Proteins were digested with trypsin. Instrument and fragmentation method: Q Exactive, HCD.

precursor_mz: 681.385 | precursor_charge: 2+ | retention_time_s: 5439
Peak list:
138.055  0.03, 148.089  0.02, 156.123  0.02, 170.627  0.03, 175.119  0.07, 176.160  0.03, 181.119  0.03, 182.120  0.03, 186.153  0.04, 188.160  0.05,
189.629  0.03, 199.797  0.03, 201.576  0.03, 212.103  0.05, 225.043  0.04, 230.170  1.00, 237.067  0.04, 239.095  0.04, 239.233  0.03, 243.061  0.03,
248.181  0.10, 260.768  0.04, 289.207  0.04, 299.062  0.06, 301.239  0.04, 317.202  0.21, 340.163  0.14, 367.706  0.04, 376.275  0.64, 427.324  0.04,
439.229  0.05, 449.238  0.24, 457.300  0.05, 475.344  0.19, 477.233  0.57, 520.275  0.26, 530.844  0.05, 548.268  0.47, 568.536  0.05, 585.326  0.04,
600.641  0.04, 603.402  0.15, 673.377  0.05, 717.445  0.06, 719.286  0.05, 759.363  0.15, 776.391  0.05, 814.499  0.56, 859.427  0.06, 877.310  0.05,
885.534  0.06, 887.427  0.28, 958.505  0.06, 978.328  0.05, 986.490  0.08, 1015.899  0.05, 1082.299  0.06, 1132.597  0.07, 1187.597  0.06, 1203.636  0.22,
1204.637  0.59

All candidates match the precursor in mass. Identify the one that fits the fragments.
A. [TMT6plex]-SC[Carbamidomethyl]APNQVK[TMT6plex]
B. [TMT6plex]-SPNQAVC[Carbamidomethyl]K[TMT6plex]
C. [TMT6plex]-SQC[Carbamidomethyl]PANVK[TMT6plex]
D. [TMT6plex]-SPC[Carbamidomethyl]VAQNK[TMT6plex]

A
Matches among the b and y ions: 12 for A, 3 for B, 5 for C and 3 for D.

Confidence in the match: near certain, 99%
Peak annotations: [(376.28, "y1"), (475.34, "y2"), (603.40, "y3"), (717.45, "y4"), (814.50, "y5"), (885.53, "y6"), (317.20, "b1"), (477.23, "b2"), (548.27, "b3"), (759.36, "b5"), (887.43, "b6"), (986.49, "b7"), (289.21, "a1"), (449.24, "a2"), (520.28, "a3"), (859.43, "a6"), (212.10, "internal-PN"), (340.16, "internal-PNQ"), (439.23, "internal-PNQV"), (230.17, "tag ion")]